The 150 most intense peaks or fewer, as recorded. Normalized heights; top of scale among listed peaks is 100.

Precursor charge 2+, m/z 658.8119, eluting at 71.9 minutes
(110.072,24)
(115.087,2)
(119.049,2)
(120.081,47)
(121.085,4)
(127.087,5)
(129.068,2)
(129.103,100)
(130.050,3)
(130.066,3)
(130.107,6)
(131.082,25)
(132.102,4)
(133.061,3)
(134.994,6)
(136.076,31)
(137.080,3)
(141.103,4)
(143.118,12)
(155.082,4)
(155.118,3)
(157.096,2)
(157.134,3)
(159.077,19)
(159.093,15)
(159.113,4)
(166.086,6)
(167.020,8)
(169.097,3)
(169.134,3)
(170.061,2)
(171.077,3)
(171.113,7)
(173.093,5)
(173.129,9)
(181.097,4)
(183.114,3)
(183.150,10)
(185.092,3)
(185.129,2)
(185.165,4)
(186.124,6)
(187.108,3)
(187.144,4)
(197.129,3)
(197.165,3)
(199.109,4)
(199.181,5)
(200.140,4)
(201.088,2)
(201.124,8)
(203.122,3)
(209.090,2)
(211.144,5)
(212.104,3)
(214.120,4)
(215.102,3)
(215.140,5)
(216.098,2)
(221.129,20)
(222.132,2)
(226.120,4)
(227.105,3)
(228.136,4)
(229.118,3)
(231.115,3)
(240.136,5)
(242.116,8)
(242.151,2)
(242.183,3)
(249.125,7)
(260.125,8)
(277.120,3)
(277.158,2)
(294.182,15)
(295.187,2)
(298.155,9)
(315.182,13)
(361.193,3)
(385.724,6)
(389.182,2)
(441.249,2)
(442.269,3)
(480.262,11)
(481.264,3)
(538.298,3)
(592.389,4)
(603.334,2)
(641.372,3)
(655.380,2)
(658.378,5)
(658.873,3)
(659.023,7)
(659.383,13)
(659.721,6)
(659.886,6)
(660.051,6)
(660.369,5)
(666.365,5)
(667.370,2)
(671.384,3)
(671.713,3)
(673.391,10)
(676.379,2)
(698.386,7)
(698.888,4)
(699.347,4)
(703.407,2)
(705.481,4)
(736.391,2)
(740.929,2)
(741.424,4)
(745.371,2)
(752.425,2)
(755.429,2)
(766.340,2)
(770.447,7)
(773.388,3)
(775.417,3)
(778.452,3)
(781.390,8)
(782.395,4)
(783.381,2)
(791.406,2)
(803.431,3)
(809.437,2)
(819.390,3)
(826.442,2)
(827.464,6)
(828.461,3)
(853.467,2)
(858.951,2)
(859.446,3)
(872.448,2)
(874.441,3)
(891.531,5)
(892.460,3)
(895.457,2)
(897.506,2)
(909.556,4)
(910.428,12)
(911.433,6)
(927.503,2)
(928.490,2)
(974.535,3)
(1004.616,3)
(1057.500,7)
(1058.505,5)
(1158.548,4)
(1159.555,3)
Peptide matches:
* SATFEDSVWKF | 99%
Modifications: none | Molecular formula: C62H85N13O19 | Theoretical neutral mass: 1315.6085 Da | Mass error: +0.6 ppm | Matched intensity: 25%
Matched peaks:
ion	m/z
immonium F	120.081
immonium F iso1	121.085
a2	131.082
b2	159.077
immonium W	159.093
y1	166.086
b3-H2O	242.116
b3	260.125
y2-NH3	277.158
y2	294.182
y2 iso1	295.187
b4-H2O	389.182
y3	480.262
y3 iso1	481.264
y5	666.365
y5 iso1	667.370
y6	781.390
y6 iso1	782.395
y7	910.428
y7 iso1	911.433
y8	1057.500
y8 iso1	1058.505
y9	1158.548
y9 iso1	1159.555

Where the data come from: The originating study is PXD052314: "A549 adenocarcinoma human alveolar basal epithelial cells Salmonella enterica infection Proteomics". The study covers Escherichia coli and Homo sapiens. Experimental condition: strain: A549; material: cells. Prep note: protease digestion skipped. Recorded with HCD fragmentation (instrument: Orbitrap Exploris 480).